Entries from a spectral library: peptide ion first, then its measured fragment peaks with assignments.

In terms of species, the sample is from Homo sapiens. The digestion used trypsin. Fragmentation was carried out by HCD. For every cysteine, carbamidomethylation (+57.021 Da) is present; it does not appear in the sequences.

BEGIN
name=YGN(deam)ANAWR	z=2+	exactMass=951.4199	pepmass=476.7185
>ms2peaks
m=110.073 i=40
m=114.093 i=52
m=119.050 i=47
m=120.082 i=167
m=129.103 i=114
m=130.087 i=59
m=136.077 i=1000 Imm-Y
m=147.045 i=36
m=147.114 i=108
m=148.077 i=55
m=155.082 i=74
m=158.094 i=12 y1-NH3
m=159.078 i=69
m=159.093 i=35 Imm-W
m=162.092 i=11
m=167.057 i=13
m=169.135 i=54
m=173.093 i=83
m=175.120 i=98 y1
m=181.062 i=27
m=183.078 i=30
m=193.098 i=94 a2
m=197.129 i=18
m=199.073 i=17
m=199.182 i=39
m=201.088 i=18
m=201.124 i=30
m=207.115 i=80
m=213.161 i=46
m=215.141 i=10
m=216.135 i=13
m=221.094 i=116 b2
m=225.045 i=18
m=226.083 i=53
m=227.128 i=10
m=227.177 i=14
m=234.146 i=65
m=235.110 i=17
m=239.096 i=65
m=241.988 i=11
m=242.115 i=36
m=244.095 i=34 int GN(deam)A
m=248.161 i=11
m=250.989 i=81
m=261.112 i=38
m=276.168 i=15
m=294.954 i=17
m=295.105 i=61
m=299.063 i=44
m=313.114 i=11
m=313.189 i=33
m=327.078 i=17
m=335.208 i=14
m=341.183 i=14
m=343.236 i=49
m=344.173 i=34 y2-NH3
m=350.137 i=12
m=356.183 i=14
m=361.201 i=65 y2
m=369.124 i=46
m=371.174 i=32
m=395.140 i=11
m=400.259 i=95
m=404.254 i=39
m=407.159 i=14 b4
m=423.132 i=12
m=432.240 i=71 y3
m=487.292 i=221
m=498.268 i=12
m=501.269 i=15
m=504.283 i=38
m=504.721 i=11
m=519.282 i=124
m=529.255 i=14 y4-NH3
m=546.282 i=203 y4
m=577.334 i=13
m=580.288 i=11
m=600.379 i=16
m=605.331 i=32
m=617.319 i=266 y5
m=666.351 i=41
m=686.338 i=14
m=692.366 i=130
m=701.373 i=40
m=702.366 i=11
m=707.370 i=12
m=715.323 i=39 y6-NH3
m=726.384 i=74
m=732.347 i=398 y6
m=735.373 i=14
m=752.405 i=68
m=753.385 i=69
m=766.383 i=11
m=771.364 i=13
m=772.351 i=47
m=773.341 i=10
m=789.369 i=792 y7
m=791.364 i=53
m=839.466 i=44
m=848.435 i=10
END
Certainty: 99%

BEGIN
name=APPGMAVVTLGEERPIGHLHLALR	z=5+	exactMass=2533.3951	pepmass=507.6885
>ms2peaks
m=110.072 i=187 Imm-H
m=120.082 i=192
m=129.103 i=73
m=136.076 i=82
m=141.103 i=199 a2
m=143.119 i=71 int AV-CO
m=147.114 i=40
m=155.082 i=91 int PG
m=169.098 i=122 b2
m=171.113 i=51 int AV
m=171.150 i=36
m=173.129 i=115 int VT-CO
m=175.120 i=150 y1
m=183.114 i=53 int VT-H2O
m=187.145 i=424 int TL-CO
m=201.124 i=120 int VT
m=215.140 i=104 int TL
m=233.166 i=58
m=251.151 i=56 int HL
m=261.159 i=37
m=269.161 i=37
m=286.123 i=57 int PGM
m=305.196 i=174 y5(2+)
m=322.187 i=37 int HLA
m=355.180 i=39
m=357.160 i=96 int PGMA
m=359.242 i=114 y3
m=361.739 i=117 y6(2+)
m=381.224 i=37
m=383.176 i=102 int PPGM
m=398.903 i=54
m=424.723 i=60
m=426.217 i=53 a5
m=430.267 i=44 y7(2+)
m=438.720 i=70
m=448.946 i=65
m=454.213 i=234 b5
m=456.228 i=67 int PGMAV
m=471.284 i=121 y12(3+)
m=472.328 i=228 y4
m=481.271 i=70
m=489.879 i=50
m=490.080 i=35
m=495.264 i=80
m=497.257 i=85 a6
m=514.304 i=58
m=525.249 i=536 b6
m=531.789 i=46
m=533.304 i=1000 y14(3+)
m=545.785 i=82
m=546.297 i=48
m=549.797 i=37
m=550.297 i=38
m=553.278 i=136
m=563.846 i=52 y10(2+)
m=570.999 i=723 y15(3+)
m=582.754 i=52
m=588.084 i=42
m=588.330 i=44
m=590.007 i=35
m=592.340 i=49
m=592.585 i=75
m=592.837 i=101
m=596.328 i=163 a7
m=597.363 i=124
m=598.677 i=94
m=602.334 i=37
m=602.834 i=40
m=604.682 i=861 y16(3+)
m=606.332 i=42
m=609.386 i=399 y5
m=622.366 i=48
m=624.319 i=740 b7
m=631.708 i=56
m=637.705 i=262 y17(3+)
m=641.897 i=51 y11(2+)
m=652.354 i=61
m=695.390 i=39 a8
m=706.418 i=82 y12(2+)
m=706.921 i=100 y12(2+) isotope
m=722.471 i=125 y6
m=723.385 i=170 b8
m=739.384 i=59
m=770.944 i=79 y13(2+)
m=790.938 i=49 y14-NH3(2+)
m=791.443 i=58 y14-NH3(2+) isotope
m=799.453 i=722 y14(2+)
m=806.426 i=100 b9-H2O
m=824.441 i=65 b9
m=852.462 i=48
m=855.995 i=277 y15(2+)
m=876.432 i=70
m=898.009 i=37 y16-NH3(2+)
m=906.520 i=204 y16(2+)
m=947.542 i=42 y17-NH3(2+)
m=953.508 i=37
m=956.044 i=57 y17(2+)
m=989.527 i=61
m=1090.570 i=50
m=1126.684 i=38 y10
END
Certainty: 99%